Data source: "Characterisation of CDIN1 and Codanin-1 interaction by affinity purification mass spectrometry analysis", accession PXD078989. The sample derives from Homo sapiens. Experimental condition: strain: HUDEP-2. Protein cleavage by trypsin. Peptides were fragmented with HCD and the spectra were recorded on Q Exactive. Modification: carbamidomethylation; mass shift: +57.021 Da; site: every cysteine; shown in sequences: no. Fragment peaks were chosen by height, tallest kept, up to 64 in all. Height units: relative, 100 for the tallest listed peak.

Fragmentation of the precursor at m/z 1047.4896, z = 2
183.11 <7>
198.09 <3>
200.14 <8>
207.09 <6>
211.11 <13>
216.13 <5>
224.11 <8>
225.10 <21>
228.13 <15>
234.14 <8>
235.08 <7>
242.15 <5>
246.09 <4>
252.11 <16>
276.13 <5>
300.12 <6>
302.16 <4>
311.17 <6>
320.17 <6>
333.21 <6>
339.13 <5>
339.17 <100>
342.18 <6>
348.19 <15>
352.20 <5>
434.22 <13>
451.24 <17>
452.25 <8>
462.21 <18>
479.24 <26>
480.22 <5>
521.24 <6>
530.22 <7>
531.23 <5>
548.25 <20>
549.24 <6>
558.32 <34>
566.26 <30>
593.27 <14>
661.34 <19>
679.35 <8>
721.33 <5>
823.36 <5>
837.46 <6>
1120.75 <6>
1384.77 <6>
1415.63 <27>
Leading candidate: NLNHSLPSDFTFQNMNSK [very high, 98%]
Calculated monoisotopic mass: 2092.9636 Da; Mass error: +0.5 ppm; Measured neutral mass: 2092.965 Da; Order not fixed by the main ion series: N1-L2, P7-F12, N14-M15, S17-K18
Marked peaks:
* 200.14 = a2
* 207.09 = internal HS-H2O
* 211.11 = b2-NH3
* 216.13 = y2-H2O
* 224.11 = internal NH-CO
* 225.10 = internal HS
* 228.13 = b2
* 234.14 = y2
* 246.09 = internal NM
* 252.11 = internal NH
* 276.13 = internal FQ
* 300.12 = internal PSD
* 342.18 = b3
* 348.19 = y3
* 451.24 = a4
* 462.21 = b4-NH3
* 479.24 = b4
* 548.25 = b5-H2O
* 549.24 = b5-NH3
* 566.26 = b5
* 593.27 = y5
* 661.34 = b6-H2O
* 679.35 = b6
* 721.33 = y6
* 1415.63 = y12